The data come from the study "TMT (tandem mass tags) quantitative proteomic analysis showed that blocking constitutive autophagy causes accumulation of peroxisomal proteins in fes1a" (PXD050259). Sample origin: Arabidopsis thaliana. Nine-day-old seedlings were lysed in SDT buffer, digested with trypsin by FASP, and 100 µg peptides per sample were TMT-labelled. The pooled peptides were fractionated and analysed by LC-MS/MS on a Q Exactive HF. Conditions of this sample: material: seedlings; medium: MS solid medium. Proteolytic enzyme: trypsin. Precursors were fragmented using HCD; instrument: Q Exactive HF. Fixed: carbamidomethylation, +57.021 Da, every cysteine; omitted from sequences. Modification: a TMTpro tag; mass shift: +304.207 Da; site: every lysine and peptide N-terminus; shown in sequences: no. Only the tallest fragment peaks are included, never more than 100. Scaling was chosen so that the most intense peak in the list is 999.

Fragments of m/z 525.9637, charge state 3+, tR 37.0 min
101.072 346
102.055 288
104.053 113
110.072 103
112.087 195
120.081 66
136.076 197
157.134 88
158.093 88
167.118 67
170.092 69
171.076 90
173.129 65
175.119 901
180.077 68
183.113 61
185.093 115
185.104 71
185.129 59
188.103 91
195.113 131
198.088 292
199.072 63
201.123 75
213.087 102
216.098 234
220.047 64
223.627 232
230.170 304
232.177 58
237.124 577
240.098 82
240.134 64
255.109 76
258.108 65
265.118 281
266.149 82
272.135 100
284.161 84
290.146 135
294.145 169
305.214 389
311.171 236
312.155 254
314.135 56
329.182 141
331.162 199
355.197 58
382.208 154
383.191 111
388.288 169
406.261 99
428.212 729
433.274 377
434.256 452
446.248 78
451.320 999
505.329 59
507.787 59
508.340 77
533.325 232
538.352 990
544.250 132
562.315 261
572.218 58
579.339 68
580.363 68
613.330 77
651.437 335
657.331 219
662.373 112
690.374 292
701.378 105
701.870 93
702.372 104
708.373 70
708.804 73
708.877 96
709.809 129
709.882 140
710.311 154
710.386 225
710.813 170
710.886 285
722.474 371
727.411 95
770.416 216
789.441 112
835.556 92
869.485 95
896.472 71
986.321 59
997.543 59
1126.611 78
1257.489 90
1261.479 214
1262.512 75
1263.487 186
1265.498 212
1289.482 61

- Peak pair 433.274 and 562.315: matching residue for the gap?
  With a residue mass of 129.043, glutamate (E) matches the gap of 129.041.

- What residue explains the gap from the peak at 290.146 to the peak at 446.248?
  The observed gap, 156.102, agrees with the residue mass of arginine (R), 156.101.

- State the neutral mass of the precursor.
  Take the m/z, subtract 1.00728, multiply what remains by 3, and you get 1574.869 Da.

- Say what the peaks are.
  175.119 y1 +R; 290.146 y2 +D; 446.248 y3 +R; 223.627 y3++; 507.787 y8++; 433.274 b1 +Q; 562.315 b2 +E; 690.374 b3 +Q; 789.441 b4 +V; 158.093 y1-NH3; 272.135 y2-H2O; 544.250 y4-NH3; 657.331 y5-NH3; 770.416 y6-NH3; 869.485 y7-NH3; 997.543 y8-NH3; 662.373 a3; 101.072 immonium Q; 102.055 immonium E; 112.087 immonium R-NH3; 305.214 tag ion

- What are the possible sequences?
  * QEQVLLDRDR	0.99

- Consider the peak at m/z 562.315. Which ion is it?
  The signal at m/z 562.315 corresponds to b2, namely the first 2 residues (QE), charge 1+.

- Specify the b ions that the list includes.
  b1, b2, b3 and b4.

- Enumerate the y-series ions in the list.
  y1, y2, y3 and y8.

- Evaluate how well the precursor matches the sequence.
  Calc. m/z 525.9640, error -0.5 ppm.